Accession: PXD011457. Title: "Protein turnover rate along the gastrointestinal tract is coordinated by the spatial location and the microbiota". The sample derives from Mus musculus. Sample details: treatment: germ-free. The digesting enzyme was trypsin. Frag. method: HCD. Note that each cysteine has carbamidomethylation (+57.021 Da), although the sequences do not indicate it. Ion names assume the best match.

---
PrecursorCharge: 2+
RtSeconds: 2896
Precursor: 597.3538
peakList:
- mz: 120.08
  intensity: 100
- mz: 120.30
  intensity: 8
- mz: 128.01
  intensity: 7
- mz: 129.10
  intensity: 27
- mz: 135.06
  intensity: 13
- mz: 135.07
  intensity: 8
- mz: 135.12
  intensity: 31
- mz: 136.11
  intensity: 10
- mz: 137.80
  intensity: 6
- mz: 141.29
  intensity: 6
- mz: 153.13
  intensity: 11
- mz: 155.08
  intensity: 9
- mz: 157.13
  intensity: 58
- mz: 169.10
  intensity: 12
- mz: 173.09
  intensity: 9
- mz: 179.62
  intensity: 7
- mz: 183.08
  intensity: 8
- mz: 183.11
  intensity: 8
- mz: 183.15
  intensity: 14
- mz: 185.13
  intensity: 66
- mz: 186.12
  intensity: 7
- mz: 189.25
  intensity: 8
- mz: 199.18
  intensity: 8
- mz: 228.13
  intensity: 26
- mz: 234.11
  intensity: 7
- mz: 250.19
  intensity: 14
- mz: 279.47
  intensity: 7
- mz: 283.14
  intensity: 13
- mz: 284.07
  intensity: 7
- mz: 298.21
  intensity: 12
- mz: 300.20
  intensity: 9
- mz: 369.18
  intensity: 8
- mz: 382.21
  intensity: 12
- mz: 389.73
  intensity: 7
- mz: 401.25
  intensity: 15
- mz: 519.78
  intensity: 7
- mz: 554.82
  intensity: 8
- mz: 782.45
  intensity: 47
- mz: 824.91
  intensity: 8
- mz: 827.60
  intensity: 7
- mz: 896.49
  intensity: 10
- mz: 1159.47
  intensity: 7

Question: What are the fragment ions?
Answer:
120.08  imm. F
185.13  b2
157.13  a2
782.45  y7
135.12  y1-H2O
228.13  int. IN
401.25  y3
283.14  int. NPA
169.10  int. PA
382.21  int. PANV
298.21  b3
153.13  y1
136.11  y1-NH3
896.49  y8
300.20  y2

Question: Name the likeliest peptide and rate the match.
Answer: ALINPANVTFK[+6.0201]
Certainty: firm, 99%
Close rivals: none

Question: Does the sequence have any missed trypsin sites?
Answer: No missed cleavages.

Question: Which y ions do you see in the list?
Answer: y1, y2, y3, y7 and y8.

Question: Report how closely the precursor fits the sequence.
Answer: Against the calculated m/z of 597.3528, the error is +1.6 ppm.